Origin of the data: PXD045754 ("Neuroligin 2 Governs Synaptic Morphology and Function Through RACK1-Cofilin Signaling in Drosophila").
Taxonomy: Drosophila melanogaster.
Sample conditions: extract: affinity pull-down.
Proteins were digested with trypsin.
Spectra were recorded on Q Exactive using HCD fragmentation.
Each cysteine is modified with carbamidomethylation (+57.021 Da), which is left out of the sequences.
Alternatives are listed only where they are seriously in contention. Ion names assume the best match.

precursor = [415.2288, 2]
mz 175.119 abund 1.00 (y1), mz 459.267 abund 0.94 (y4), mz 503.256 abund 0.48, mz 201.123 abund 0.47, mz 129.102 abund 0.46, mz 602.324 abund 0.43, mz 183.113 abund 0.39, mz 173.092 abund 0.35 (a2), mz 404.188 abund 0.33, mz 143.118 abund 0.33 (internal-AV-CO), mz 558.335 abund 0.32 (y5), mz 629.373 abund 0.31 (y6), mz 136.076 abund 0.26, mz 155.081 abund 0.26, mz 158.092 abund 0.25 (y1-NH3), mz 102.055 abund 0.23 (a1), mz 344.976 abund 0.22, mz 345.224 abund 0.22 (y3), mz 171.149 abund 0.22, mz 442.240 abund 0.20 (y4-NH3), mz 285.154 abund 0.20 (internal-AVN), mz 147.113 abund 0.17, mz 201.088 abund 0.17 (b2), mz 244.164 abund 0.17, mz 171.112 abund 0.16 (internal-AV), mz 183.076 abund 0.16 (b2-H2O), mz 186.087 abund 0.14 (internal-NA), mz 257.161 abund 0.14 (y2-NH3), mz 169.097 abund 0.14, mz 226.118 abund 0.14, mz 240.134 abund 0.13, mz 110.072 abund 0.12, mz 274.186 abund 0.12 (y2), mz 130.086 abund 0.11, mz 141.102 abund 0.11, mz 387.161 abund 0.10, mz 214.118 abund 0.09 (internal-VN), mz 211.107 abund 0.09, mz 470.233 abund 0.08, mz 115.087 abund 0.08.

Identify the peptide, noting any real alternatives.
{"EAAVNAVR": "high"}

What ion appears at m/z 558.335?
m/z 558.335 corresponds to y5, i.e. the last 5 residues (VNAVR), charge 1+.

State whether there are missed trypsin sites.
Missed cleavages: none.